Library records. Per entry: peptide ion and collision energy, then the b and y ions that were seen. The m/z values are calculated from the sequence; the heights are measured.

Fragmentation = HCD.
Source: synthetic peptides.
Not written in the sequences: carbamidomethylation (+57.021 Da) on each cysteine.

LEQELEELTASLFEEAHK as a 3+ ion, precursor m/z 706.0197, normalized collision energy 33
> 760.362 10000 <y6>;
> 960.479 7661 <y8>;
> 1132.563 7471 <y10>;
> 1031.516 6514 <y9>;
> 243.134 6030 <b2>;
> 873.433 5869 <y15++>;
> 873.446 5869 <y7>;
> 613.294 5229 <y5>;
> 371.193 4863 <b3>;
> 687.849 3904 <y12++>;
> 147.113 3662 <y1>;
> 742.362 3618 <b6>;
> 500.235 3562 <b4>;
> 566.785 3284 <y10++>;
> 284.172 2983 <y2>;
> 871.404 2859 <b7>;
> 937.463 2710 <y16++>;
> 623.327 2273 <y11++>

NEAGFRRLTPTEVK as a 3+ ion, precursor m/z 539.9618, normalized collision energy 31
> 686.852 10000 <b12++>;
> 246.181 3777 <y2>;
> 147.113 2615 <y1>;
> 736.386 1984 <b13++>;
> 622.331 688 <b11++>;
> 244.093 382 <b2>;
> 523.281 276 <b9++>;
> 416.215 217 <b7++>;
> 573.324 183 <y5>;
> 752.418 101 <y13++>;
> 652.378 89 <y11++>;
> 315.130 82 <b3>;
> 674.372 64 <y6>;
> 623.867 57 <y10++>;
> 787.456 43 <y7>;
> 472.282 40 <y8++>;
> 287.166 40 <y5++>;
> 375.224 38 <y3>;
> 472.757 36 <b8++>;
> 476.271 24 <y4>;
> 675.321 23 <b6>

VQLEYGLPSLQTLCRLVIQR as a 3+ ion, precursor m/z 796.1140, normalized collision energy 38
> 1023.562 10000 <y17++>;
> 341.218 9468 <b3>;
> 792.456 8105 <y13++>;
> 175.119 6987 <y1>;
> 228.134 2842 <b2>;
> 416.262 2175 <y3>;
> 743.930 1395 <y12++>;
> 303.178 1351 <y2>;
> 643.872 1349 <y10++>;
> 628.414 1300 <y5>;
> 515.330 1237 <y4>;
> 700.414 1017 <y11++>;
> 579.842 817 <y9++>;
> 470.261 518 <b4>

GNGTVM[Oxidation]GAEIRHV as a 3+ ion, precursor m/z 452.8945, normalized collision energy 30
> 464.737 10000 <y8++>;
> 781.432 7656 <y7>;
> 514.271 5820 <y9++>;
> 653.373 4260 <y5>;
> 391.219 3684 <y7++>;
> 524.330 3433 <y4>;
> 172.072 2690 <b2>;
> 593.306 2485 <y11++>;
> 411.246 2344 <y3>;
> 928.467 1571 <y8>;
> 564.795 1357 <y10++>;
> 724.410 1354 <y6>;
> 255.145 1283 <y2>;
> 262.669 1244 <y4++>;
> 118.086 1218 <y1>;
> 362.709 686 <y6++>;
> 229.093 509 <b3>